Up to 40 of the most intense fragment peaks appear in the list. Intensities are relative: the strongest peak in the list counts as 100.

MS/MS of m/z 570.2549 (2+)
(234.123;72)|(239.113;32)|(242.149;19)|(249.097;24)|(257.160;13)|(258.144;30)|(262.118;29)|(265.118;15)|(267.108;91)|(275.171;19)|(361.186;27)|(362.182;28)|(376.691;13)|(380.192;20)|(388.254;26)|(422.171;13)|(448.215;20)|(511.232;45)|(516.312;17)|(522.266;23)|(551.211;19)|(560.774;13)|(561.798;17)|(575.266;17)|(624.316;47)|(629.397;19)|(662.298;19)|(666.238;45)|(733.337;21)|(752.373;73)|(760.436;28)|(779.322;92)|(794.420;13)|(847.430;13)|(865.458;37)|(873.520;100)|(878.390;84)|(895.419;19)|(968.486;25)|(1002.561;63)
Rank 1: NFVIDEC[Carbamidomethyl]DK - 0.99
Formula: C48H74N12O18S; Monoisotopic mass: 1138.4965 Da; Mass error: -1.1 ppm; Intensity explained: 28%; Backbone bonds with an ion: 5 of 8; Protein match: ATP-dependent RNA helicase SUB2 (SUB2, Q07478); Organism: Saccharomyces cerevisiae; Order taken from the database: N1-F2, C7-K9
Peak assignments:
| m/z | ion |
|---|---|
| 234.12 | a2 |
| 262.12 | b2 |
| 361.19 | b3 |
| 422.17 | y3 |
| 551.21 | y4 |
| 666.24 | y5 |
| 779.32 | y6 |
| 878.39 | y7 |
Probable second peptide in the scan: HELMIQLQK, charge 2, m/z 570.31; its peaks: b2 267.11, y2 275.17, b3 380.19, y3 388.25, b4 511.23, y4 516.31, b5 624.32, y5 629.40, b6 752.37, y6 760.44, b7 865.46, y7 873.52, y8 1002.56

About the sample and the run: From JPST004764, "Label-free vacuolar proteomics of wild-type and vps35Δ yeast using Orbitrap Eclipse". The biological source of the sample is Saccharomyces cerevisiae. Sample details: strain: BY4741; material: isolated vacuoles; genotype: vps35 deletion; time: stationary phase. enzyme=trypsin. The mass spectrometer used was Orbitrap Eclipse, with HCD as the fragmentation method.